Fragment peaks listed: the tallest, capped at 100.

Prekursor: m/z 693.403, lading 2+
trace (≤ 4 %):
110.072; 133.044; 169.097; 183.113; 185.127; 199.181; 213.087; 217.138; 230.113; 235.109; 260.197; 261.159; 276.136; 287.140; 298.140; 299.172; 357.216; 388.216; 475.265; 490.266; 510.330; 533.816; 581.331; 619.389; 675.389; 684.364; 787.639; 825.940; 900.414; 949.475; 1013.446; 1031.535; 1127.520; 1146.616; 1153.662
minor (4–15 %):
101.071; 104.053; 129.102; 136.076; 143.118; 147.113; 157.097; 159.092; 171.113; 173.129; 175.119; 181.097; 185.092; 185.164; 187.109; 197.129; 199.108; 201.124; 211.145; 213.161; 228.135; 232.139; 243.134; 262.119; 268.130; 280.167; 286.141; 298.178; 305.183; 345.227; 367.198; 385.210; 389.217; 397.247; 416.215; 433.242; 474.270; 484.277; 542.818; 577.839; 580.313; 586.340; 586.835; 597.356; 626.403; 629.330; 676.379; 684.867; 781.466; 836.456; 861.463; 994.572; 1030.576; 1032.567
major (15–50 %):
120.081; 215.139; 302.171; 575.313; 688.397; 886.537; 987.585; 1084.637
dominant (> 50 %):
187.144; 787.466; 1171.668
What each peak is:
ion	m/z
y1	175.12
y2	232.14
y3	345.23
y4	474.27
y5	575.31
y6	688.40
y7	787.47
y8	886.54
y9	987.59
y10	1084.64
y10++	542.82
y11	1171.67
y11++	586.34
b2	215.14
b3	302.17
y10-H2O++	533.82
y11-H2O	1153.66
b2-H2O	197.13
b6-H2O	581.33
a2	187.14
internal LG-CO	143.12
internal SP-CO	157.10
internal LG	171.11
internal IS-CO	173.13
internal PT-H2O	181.10
internal IS-H2O	183.11
internal SP	185.09
internal VL-CO	185.16
internal PT	199.11
internal IS	201.12
internal VL	213.16
internal EL	243.13
internal SPT-H2O	268.13
internal ISP-H2O	280.17
internal SPT	286.14
internal ISP	298.18
internal SPTV	385.21
internal PTVV	397.25
internal PTVVL	510.33
Putative IDs:
1) TISPTVVLTELGR [very high]
Mods: none
Molecular formula: C61H108N16O20
Explained intensity: 67%
Bond coverage: 11 of 12
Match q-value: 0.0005
Precursor neutral mass: 1384.791 Da

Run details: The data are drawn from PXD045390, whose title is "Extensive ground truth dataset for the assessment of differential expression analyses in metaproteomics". Digested with trypsin. Instrument and fragmentation method: Orbitrap Exploris 480, HCD.